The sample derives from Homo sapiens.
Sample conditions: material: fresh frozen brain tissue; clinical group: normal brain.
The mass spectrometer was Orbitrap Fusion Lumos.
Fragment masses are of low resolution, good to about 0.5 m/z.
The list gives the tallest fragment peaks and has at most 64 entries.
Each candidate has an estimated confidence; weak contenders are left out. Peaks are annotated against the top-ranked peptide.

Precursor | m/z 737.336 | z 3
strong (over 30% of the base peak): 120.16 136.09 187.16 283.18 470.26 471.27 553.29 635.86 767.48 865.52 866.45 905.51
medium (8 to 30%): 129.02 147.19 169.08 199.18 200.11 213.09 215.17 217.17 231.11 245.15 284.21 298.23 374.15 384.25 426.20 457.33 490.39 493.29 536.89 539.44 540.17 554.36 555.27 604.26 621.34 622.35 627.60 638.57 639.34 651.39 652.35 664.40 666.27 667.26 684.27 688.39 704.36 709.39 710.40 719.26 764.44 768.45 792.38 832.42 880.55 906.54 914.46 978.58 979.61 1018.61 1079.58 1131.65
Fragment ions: 120.16 is immonium F, 136.09 is immonium Y, 147.19 is y1, 187.16 is y3++, 283.18 is a2, 384.25 is y7-H3PO4++, 426.20 is b3, 470.26 is y4, 471.27 is y4 M+1, 553.29 is y5-H3PO4, 554.36 is y5-H3PO4 M+1, 604.26 is y10++, 651.39 is y5, 652.35 is y5 M+1, 664.40 is b11-H2O++, 666.27 is b5-H2O, 684.27 is b5, 764.44 is y6, 767.48 is y7-H3PO4, 768.45 is y7-H3PO4 M+1, 865.52 is y7, 866.45 is y7 M+1, 880.55 is y8-H3PO4, 914.46 is b7-H2O, 978.58 is y8, 979.61 is y8 M+1, 1079.58 is y9, 1131.65 is b9
Assignment: YFDEEFTAQTITIT(+79.97)PPEK
Assignment confidence: 0.99
Formula: C98H145N20O36P
Cleavages seen: 11 of 17
Taxon: Homo sapiens
Precursor neutral mass: 2208.986 Da